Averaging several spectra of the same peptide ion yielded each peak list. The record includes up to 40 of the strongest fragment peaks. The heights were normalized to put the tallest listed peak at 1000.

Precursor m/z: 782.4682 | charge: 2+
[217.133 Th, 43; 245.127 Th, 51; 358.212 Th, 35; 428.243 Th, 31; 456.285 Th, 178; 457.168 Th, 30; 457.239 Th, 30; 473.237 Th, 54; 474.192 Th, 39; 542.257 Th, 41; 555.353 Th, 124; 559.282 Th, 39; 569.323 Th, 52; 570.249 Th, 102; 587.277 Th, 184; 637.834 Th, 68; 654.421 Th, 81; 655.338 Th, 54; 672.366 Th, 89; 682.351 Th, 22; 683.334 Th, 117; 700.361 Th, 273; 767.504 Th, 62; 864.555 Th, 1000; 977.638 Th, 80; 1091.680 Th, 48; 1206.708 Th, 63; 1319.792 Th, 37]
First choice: MILDNLPLVVPLAR (prob. 99%)
Molecular formula: C72H126N18O18S; Calculated monoisotopic mass: 1562.9218 Da; Explained intensity: 89%
What each peak is: 456.285 y(4), 555.353 y(5), 654.421 y(6), 767.504 y(7), 864.555 y(8), 977.638 y(9), 1091.680 y(10), 1206.708 y(11), 1319.792 y(12), 245.127 b(2), 358.212 b(3), 473.237 b(4), 587.277 b(5), 700.361 b(6), 570.249 b(5)-NH3, 682.351 b(6)-H2O, 683.334 b(6)-NH3, 217.133 a(2), 559.282 a(5), 672.366 a(6)

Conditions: The sample was obtained from Zea mays. The fragmentation method was CID.